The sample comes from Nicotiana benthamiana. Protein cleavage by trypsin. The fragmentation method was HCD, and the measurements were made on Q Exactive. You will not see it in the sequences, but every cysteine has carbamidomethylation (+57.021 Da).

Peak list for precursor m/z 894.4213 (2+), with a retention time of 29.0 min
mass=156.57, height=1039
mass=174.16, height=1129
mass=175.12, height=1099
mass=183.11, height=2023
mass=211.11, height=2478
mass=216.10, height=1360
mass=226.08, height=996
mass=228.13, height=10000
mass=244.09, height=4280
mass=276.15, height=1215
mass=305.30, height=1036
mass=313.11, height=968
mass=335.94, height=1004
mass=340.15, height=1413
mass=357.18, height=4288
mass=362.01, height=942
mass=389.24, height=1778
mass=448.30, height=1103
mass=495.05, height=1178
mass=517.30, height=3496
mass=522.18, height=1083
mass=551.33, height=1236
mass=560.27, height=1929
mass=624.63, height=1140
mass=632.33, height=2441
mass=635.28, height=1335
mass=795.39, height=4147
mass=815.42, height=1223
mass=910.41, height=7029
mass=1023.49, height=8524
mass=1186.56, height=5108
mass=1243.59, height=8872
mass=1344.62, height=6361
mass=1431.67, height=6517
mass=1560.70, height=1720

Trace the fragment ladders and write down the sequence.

A precursor at m/z 894.4213 with charge 2+ means a neutral mass of 1786.828 Da.

y series read C-terminus first; origin at water plus a proton (19.018):
y2 276.15: +257.13 = perhaps A + W, or E + K, or R + T (order unknown)
y3 389.24: +113.09 = L/I
y4 517.30: +128.06 = Q
y5 632.33: +115.03 = D
y6 795.39: +163.06 = Y
y7 910.41: +115.02 = D
y8 1023.49: +113.08 = L/I
y9 1186.56: +163.07 = Y
y10 1243.59: +57.03 = G
y11 1344.62: +101.03 = T
y12 1431.67: +87.05 = S
y13 1560.70: +129.03 = E
Beyond the last y ion, up to the whole peptide (MH+): 227.14 = perhaps A + R, or L/I + N, or Q + V (order unknown)

Starting from a proton (1.007), the b series reads from the N-terminus:
b2 228.13: +227.12 = perhaps A + R, or L/I + N, or Q + V (order unknown)
b3 357.18: +129.05 = E

These singly charged ions give only part of the sequence: <gap 227.12>ESTGYLDYDQL<gap 257.13>. I and L are not distinguished.

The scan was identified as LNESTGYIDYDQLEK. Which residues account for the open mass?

227.12 = LN (calculated 227.127)
257.13 = EK (calculated 257.138)
Whole peptide: calculated 1786.826 Da, measured 1786.828.

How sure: 99%
Labelled peaks:
mz,ion
211.11,b2-NH3
216.10,int NE-CO
226.08,int NE-H2O
228.13,b2
244.09,int NE
276.15,y2
340.15,b3-NH3
357.18,b3
389.24,y3
517.30,y4
522.18,int DYDQ
632.33,y5
795.39,y6
910.41,y7
1023.49,y8
1186.56,y9
1243.59,y10
1344.62,y11
1431.67,y12
1560.70,y13